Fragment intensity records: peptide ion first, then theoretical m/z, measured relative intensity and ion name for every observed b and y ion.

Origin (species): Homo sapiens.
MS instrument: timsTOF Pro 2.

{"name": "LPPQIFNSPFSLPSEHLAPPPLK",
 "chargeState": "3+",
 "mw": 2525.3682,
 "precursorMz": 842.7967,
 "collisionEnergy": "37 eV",
 "masses": [308.1969, 357.2496, 436.2554, 436.7713, 454.3024, 501.2926, 549.3395, 551.3552, 593.3350, 622.3923, 649.8770, 693.3930, 696.4079, 815.4536, 858.9696, 872.5353, 896.4568, 897.4828, 989.5253, 1037.0438, 1158.6229, 1185.6626],
 "heights": [573, 314, 292, 393, 146, 247, 696, 404, 999, 483, 606, 528, 314, 494, 123, 415, 112, 270, 561, 561, 528, 382],
 "label": ["b3+", "y3+", "b4+", "y8++", "y4+", "y9++", "b5+", "y5+", "y11++", "y6+", "y12++", "y13++", "b6+", "y15++", "y16++", "y8+", "b16++", "b8+", "y18++", "b19++", "y21++", "y11+"]}

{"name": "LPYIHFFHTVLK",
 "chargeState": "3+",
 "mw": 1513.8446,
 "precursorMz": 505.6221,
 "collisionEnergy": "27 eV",
 "masses": [260.1969, 372.7238, 374.2074, 386.2130, 460.3130, 514.7874, 571.3295, 578.8005, 597.3719, 624.3504, 628.3348, 652.8611, 701.3875, 744.4403, 891.5087, 1028.5676],
 "heights": [211, 413, 288, 586, 269, 653, 999, 279, 413, 355, 432, 884, 874, 259, 115, 96],
 "label": ["y2+", "y6++", "b3+", "b6++", "y4+", "y8++", "y9++", "b9++", "y5+", "b5+", "b10++", "y10++", "y11++", "y6+", "y7+", "y8+"]}

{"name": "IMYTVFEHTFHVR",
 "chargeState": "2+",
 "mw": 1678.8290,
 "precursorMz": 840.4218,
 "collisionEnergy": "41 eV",
 "masses": [245.1318, 408.1952, 411.2463, 509.2428, 558.3147, 608.3112, 659.3624, 755.3796, 796.4213, 925.4639, 1021.4811, 1072.5323, 1171.6007, 1269.5973, 1272.6484],
 "heights": [808, 382, 779, 808, 558, 617, 720, 646, 999, 529, 617, 162, 602, 147, 338],
 "label": ["b2+", "b3+", "y3+", "b4+", "y4+", "b5+", "y5+", "b6+", "y6+", "y7+", "b8+", "y8+", "y9+", "b10+", "y10+"]}

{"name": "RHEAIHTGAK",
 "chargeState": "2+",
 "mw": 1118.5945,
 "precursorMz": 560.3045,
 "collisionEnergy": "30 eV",
 "masses": [218.1499, 275.1714, 376.2191, 423.2099, 513.2780, 607.3311, 744.3900, 826.4418, 902.4591, 973.4962],
 "heights": [636, 654, 908, 745, 200, 999, 781, 182, 672, 418],
 "label": ["y2+", "y3+", "y4+", "b3+", "y5+", "b5+", "b6+", "y8+", "b8+", "b9+"]}

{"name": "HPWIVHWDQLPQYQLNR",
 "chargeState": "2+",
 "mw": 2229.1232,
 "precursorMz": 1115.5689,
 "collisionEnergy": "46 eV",
 "masses": [235.1190, 530.3045, 534.2823, 693.3679, 918.4792, 1274.6488, 1312.6586],
 "heights": [999, 214, 375, 178, 446, 731, 196],
 "label": ["b2+", "y4+", "b4+", "y5+", "y7+", "y10+", "b10+"]}

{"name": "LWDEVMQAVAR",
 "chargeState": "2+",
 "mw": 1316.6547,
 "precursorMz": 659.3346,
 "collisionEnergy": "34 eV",
 "masses": [246.1561, 300.1707, 345.2245, 415.1976, 416.2616, 544.2402, 544.3202, 643.3086, 675.3607, 774.3491, 774.4291, 903.4717, 1018.4986],
 "heights": [169, 577, 253, 859, 232, 190, 886, 218, 859, 77, 492, 999, 380],
 "label": ["y2+", "b2+", "y3+", "b3+", "y4+", "b4+", "y5+", "b5+", "y6+", "b6+", "y7+", "y8+", "y9+"]}

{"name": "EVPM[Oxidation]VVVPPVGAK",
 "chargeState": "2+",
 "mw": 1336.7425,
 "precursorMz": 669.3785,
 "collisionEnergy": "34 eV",
 "masses": [229.1183, 275.1714, 374.2398, 471.2926, 473.2065, 568.3453, 572.2748, 667.4138, 671.3433, 766.4822, 865.5505, 1012.5859, 1109.6387],
 "heights": [689, 220, 324, 76, 83, 999, 538, 634, 234, 241, 448, 152, 407],
 "label": ["b2+", "y3+", "y4+", "y5+", "b4+", "y6+", "b5+", "y7+", "b6+", "y8+", "y9+", "y10+", "y11+"]}